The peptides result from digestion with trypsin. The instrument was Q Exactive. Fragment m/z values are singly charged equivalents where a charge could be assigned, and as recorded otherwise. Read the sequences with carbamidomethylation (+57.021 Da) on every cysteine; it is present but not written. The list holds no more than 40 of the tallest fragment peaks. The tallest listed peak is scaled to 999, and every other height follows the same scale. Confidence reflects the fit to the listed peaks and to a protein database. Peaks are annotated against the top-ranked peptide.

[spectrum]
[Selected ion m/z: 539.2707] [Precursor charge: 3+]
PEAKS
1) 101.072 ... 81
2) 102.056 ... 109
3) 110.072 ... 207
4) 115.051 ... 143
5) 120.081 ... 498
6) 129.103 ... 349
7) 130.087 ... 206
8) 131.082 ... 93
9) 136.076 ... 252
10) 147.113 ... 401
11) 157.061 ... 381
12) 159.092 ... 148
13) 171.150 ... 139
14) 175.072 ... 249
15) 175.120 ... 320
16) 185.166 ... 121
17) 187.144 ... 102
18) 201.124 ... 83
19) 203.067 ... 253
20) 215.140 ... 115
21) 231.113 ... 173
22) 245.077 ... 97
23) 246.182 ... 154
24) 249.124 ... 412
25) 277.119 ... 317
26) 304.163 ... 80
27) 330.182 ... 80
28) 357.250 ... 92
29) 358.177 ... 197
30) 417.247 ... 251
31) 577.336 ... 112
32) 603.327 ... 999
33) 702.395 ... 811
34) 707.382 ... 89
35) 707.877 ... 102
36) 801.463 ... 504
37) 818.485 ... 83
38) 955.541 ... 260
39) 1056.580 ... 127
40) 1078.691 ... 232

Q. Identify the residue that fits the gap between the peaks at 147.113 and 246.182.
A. The match is valine (V): gap 99.069, residue mass 99.068.

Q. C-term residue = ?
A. Residue: lysine (K).

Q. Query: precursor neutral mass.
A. 1614.790 Da [(m/z − 1.00728) × 3].

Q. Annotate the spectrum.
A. y1 +K = 147.113 | y2 +V = 246.182 | y5 +MSI = 577.336 | y7 +QI = 818.485 | y8 +H = 955.541 | y9 +T = 1056.580 | y12++ +DEL = 707.382 | b2 +SD = 203.067 | y1-H2O = 129.103 | y1-NH3 = 130.087 | y4-NH3++ = 215.140 | y7-NH3 = 801.463 | a2 = 175.072 | immonium Q = 101.072 | immonium E = 102.056 | immonium H = 110.072

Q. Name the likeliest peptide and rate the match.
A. {"SDDELTHQIMSIVK": "99%"}